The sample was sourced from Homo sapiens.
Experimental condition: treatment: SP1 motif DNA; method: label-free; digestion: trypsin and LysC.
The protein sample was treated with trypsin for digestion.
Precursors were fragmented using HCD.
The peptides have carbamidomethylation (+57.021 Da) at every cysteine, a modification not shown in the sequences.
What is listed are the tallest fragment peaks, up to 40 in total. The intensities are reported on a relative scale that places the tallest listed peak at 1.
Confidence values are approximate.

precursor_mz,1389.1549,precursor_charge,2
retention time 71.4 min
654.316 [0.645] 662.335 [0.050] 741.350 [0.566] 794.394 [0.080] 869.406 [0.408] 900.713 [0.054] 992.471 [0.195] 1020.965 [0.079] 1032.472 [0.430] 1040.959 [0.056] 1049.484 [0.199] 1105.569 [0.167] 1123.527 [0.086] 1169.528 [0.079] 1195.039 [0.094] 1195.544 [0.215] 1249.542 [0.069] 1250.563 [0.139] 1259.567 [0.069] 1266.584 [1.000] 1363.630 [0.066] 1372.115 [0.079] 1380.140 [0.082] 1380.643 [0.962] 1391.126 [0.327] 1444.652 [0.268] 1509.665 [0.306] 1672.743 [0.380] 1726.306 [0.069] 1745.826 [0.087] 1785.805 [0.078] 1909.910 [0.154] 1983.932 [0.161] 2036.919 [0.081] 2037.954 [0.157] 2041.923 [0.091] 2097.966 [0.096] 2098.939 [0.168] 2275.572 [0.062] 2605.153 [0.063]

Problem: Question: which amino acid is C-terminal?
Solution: That is arginine (R).

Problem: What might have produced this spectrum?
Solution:
#1 IFQGSFGGPTLYENPHYQSPNMHR, probability 99%

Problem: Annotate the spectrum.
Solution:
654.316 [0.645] [y5] 662.335 [0.050] [b6-H2O] 741.350 [0.566] [y6] 794.394 [0.080] [b8] 869.406 [0.408] [y7] 900.713 [0.054] [unknown] 992.471 [0.195] [b10] 1020.965 [0.079] [y17++] 1032.472 [0.430] [y8] 1040.959 [0.056] [y18-NH3++] 1049.484 [0.199] [y18++] 1105.569 [0.167] [b11] 1123.527 [0.086] [unknown] 1169.528 [0.079] [y9] 1195.039 [0.094] [y21++] 1195.544 [0.215] [y21++ isotope] 1249.542 [0.069] [y10-NH3] 1250.563 [0.139] [y22-NH3++] 1259.567 [0.069] [unknown] 1266.584 [1.000] [y10] 1363.630 [0.066] [unknown] 1372.115 [0.079] [unknown] 1380.140 [0.082] [precursor-H2O++] 1380.643 [0.962] [y11] 1391.126 [0.327] [unknown] 1444.652 [0.268] [unknown] 1509.665 [0.306] [y12] 1672.743 [0.380] [y13] 1726.306 [0.069] [unknown] 1745.826 [0.087] [b16] 1785.805 [0.078] [y14] 1909.910 [0.154] [unknown] 1983.932 [0.161] [y16] 2036.919 [0.081] [b18] 2037.954 [0.157] [unknown] 2041.923 [0.091] [unknown] 2097.966 [0.096] [y18] 2098.939 [0.168] [unknown] 2275.572 [0.062] [unknown] 2605.153 [0.063] [unknown]

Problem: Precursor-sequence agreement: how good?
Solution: theoretical_mz=1389.1481; error=+4.9 ppm.

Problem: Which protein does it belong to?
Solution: Ribosome biogenesis protein BRX1 homolog (BRIX1, Q8TDN6), residues 243 to 266.

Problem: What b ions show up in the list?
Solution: b8, b10, b11, b16 and b18.